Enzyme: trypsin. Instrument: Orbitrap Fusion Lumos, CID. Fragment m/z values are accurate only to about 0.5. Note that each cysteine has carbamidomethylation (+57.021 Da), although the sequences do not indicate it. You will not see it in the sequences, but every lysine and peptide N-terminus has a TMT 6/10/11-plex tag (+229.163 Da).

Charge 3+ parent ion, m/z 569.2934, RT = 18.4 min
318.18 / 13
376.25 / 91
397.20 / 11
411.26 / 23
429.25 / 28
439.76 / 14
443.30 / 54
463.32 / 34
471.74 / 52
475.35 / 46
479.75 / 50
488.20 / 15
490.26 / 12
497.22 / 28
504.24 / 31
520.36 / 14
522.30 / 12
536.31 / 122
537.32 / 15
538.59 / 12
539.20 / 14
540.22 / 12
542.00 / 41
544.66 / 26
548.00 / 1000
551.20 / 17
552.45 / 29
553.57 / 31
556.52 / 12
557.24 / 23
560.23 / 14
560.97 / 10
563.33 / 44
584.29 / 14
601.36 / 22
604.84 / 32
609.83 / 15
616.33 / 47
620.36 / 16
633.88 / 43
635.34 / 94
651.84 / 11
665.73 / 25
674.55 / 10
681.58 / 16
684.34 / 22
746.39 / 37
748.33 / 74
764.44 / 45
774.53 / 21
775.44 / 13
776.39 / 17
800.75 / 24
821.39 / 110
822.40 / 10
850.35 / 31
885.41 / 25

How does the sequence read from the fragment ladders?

A neutral mass of 1704.858 Da follows from the precursor at m/z 569.2934 with charge 3+.

y ions read from the C-terminal end; the starting point is water plus a proton (19.018):
y1 376.25: +357.23 = K(+229.16)
y2 475.35: +99.10 = V
y3 635.34: +159.99 = C(+57.02)
y4 764.44: +129.10 = E
y5 821.39: +56.95 = G
Spacing between the final y ion and MH+: 884.48 = an unassigned stretch

For the b series, read from the N-terminus and start from a proton (1.007):
b? 601.36: +600.35 = an unassigned stretch
b? 748.33: +146.97 = tentatively F, or M(+15.99)
b? 885.41: +137.08 = H

Putting the steps together: (600.35 Da)(146.97 Da)HGECVK. This is not a full sequence.

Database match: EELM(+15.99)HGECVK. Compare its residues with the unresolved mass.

600.35: (+229.16)-EEL, 600.332 by calculation
146.97: M(+15.99), 147.035 by calculation
Peptide mass: 1704.858 Da (calculated).

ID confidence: almost certain, 99%
What each peak is: 376.25: y_1, 411.26: y_5^2+, 443.30: b_5^2+, 471.74: b_6^2+, 475.35: y_2, 479.75: y_6^2+, 536.31: b_7^2+, 601.36: b_3, 616.33: b_8^2+, 635.34: y_3, 746.39: y_4-18, 748.33: b_4, 764.44: y_4, 821.39: y_5, 822.40: y_5 iso1, 885.41: b_5